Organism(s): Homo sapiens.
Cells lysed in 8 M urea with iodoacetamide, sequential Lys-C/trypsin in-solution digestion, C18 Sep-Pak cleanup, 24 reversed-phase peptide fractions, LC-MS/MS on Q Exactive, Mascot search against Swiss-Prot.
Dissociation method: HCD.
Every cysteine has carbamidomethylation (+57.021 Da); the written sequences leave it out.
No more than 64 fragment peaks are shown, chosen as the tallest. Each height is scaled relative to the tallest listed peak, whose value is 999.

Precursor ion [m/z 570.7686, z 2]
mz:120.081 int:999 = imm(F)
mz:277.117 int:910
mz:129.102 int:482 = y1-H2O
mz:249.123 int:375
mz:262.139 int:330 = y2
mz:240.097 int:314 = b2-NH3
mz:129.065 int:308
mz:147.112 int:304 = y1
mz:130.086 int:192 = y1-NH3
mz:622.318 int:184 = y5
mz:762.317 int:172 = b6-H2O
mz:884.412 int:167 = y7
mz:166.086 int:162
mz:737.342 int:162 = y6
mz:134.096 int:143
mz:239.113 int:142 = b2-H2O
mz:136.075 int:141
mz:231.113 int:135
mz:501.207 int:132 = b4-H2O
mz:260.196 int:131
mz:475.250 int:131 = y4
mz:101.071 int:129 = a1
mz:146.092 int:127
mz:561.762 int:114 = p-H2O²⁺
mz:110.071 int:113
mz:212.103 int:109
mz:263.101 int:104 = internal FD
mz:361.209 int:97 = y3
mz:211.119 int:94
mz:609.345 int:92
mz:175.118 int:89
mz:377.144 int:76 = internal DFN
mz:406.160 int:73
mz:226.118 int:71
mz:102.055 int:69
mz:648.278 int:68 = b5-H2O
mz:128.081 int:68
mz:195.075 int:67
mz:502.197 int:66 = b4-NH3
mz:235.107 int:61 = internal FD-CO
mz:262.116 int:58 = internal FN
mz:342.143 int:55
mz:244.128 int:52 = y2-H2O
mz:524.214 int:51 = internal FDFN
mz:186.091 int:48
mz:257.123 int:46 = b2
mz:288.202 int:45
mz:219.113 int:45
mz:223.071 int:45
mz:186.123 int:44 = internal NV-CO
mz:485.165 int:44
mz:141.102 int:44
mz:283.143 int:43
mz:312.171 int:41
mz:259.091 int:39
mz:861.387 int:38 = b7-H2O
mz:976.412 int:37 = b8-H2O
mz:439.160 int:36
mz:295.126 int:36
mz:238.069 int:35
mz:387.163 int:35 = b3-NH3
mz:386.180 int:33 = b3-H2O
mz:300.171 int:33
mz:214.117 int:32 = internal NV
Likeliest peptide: QQFDFNVDK
Chance of being right: 0.99
Alternative assignments: none
Mods: none
Intensity explained: 56%
Bonds covered: 7 of 8
Neutral mass: 1139.523 Da